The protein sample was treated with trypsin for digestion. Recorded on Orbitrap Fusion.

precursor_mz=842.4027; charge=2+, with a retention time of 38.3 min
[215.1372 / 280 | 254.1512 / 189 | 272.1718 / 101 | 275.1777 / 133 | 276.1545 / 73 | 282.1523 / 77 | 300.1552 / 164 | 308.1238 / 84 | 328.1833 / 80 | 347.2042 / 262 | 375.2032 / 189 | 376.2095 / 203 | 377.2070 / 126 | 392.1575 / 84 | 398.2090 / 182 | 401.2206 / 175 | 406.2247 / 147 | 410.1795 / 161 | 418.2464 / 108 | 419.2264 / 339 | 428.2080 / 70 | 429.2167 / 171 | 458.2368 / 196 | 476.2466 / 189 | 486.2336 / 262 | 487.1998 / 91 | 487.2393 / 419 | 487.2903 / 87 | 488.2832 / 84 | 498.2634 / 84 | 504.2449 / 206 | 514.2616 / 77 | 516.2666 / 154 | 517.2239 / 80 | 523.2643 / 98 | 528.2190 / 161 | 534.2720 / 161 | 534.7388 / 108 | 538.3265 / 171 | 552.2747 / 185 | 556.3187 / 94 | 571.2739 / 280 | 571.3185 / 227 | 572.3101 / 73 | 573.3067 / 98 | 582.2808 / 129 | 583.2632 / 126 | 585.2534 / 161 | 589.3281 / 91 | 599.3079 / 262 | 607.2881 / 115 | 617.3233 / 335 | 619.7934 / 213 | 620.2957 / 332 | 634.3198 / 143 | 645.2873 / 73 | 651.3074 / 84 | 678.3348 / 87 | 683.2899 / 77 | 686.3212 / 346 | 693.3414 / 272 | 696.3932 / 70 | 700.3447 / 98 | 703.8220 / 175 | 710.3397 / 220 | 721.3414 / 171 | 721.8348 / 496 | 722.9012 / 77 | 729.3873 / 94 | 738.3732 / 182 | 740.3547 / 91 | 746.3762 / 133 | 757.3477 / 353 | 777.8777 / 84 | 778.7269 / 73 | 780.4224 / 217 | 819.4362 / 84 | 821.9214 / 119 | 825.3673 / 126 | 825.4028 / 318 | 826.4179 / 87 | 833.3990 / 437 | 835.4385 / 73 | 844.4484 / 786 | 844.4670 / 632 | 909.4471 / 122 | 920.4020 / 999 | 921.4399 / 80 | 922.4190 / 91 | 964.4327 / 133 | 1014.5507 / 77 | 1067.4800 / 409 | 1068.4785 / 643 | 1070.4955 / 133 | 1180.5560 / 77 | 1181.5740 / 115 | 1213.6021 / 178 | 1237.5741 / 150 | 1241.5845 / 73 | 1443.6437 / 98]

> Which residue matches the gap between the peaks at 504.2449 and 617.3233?
The difference is 113.0784, which corresponds to leucine or isoleucine (L/I), residue mass 113.0841.

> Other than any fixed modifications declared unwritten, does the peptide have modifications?
None.

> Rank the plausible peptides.
ELGFGIFYADGHTEK (0.99)

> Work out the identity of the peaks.
215.1372 a2, 276.1545 y2, 300.1552 b3, 375.2032 LGFG internal, 377.2070 y3, 429.2167 b4-H2O, 476.2466 a5, 486.2336 b5-H2O, 504.2449 b5, 514.2616 y4, 571.2739 y5, 582.2808 y10-NH3^2+, 599.3079 b6-H2O, 617.3233 b6, 686.3212 y6, 721.3414 y13^2+, 746.3762 b7-H2O, 757.3477 y7, 777.8777 y14^2+, 833.3990 precursor-H2O^2+, 909.4471 b8-H2O, 920.4020 y8, 1067.4800 y9, 1180.5560 y10, 1237.5741 y11

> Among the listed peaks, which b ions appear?
b3, b5 and b6.

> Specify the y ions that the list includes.
y2, y3, y4, y5, y6, y7, y8, y9, y10, y11, y13 and y14.

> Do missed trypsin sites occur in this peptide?
No, none.